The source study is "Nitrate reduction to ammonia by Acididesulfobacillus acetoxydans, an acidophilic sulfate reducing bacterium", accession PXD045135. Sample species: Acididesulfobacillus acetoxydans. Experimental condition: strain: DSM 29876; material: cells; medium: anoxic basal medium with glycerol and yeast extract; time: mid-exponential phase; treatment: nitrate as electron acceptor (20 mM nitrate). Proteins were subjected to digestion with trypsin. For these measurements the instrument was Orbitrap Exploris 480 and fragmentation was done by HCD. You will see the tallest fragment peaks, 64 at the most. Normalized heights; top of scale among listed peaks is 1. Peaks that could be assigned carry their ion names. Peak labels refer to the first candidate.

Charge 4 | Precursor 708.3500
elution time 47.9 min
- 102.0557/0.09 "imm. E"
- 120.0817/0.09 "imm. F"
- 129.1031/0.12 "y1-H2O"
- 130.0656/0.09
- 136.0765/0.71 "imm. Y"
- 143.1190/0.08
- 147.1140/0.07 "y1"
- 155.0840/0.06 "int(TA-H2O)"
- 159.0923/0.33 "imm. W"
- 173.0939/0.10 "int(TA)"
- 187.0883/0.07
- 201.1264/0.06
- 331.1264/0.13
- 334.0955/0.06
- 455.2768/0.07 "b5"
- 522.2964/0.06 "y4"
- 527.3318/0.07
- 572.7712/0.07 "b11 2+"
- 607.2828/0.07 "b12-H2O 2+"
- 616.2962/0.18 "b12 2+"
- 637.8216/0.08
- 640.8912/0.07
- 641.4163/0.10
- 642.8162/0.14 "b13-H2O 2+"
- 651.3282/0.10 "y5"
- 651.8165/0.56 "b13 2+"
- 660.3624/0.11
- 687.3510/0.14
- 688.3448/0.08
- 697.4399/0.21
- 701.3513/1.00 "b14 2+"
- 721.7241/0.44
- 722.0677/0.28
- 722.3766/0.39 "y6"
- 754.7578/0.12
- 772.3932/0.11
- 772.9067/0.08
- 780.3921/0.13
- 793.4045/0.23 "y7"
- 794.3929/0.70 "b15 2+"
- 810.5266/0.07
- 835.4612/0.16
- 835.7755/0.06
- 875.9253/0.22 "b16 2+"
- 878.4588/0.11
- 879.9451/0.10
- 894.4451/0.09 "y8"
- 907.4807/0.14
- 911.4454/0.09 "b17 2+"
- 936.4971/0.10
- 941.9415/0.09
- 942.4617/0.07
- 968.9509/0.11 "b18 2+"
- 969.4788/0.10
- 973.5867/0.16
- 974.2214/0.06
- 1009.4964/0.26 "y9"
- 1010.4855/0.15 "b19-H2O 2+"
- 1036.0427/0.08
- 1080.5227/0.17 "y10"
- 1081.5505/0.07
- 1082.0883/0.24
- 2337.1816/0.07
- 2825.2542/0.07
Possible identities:
* AGGRIPENPHDSAVWYADTAAEFEVK 99%
Calculated mass: 2829.3358 Da; Precursor mass error: +12.4 ppm; Matched intensity: 59%; Bonds covered: 14 of 25; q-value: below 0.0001